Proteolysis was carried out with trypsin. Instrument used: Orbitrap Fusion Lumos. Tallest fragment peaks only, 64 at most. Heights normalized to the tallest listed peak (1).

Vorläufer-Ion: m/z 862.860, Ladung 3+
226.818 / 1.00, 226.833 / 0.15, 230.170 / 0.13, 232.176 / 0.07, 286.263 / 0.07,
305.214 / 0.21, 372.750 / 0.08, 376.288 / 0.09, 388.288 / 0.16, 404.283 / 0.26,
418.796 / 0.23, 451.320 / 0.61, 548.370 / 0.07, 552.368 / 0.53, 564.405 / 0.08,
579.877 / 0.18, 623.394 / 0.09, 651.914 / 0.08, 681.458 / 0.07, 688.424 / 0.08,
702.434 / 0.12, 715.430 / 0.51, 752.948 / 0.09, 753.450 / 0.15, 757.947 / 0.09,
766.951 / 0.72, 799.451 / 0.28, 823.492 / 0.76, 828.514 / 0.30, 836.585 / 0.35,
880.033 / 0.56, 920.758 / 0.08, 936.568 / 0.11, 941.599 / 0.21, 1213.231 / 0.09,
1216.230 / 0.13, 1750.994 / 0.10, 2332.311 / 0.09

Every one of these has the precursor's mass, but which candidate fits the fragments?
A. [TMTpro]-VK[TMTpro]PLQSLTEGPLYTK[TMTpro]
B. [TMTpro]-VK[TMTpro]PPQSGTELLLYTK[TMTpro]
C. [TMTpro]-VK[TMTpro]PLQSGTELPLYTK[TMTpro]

B fits best.

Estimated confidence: very high
Labelled peaks:
  451.320 y1 +K[TMTpro]
  552.368 y2 +T
  715.430 y3 +Y
  828.514 y4 +L
  941.599 y5 +L
  1750.994 y13
  404.283 b1 +[TMTpro]-V
  836.585 b2 +K[TMTpro]
  418.796 b2++
  579.877 b5++ +PPQ
  623.394 b6++ +S
  702.434 b8++ +GT
  766.951 b9++ +E
  823.492 b10++ +L
  880.033 b11++ +L
  936.568 b12++ +L
  757.947 b9-H2O++
  376.288 a1
  305.214 cleaved tag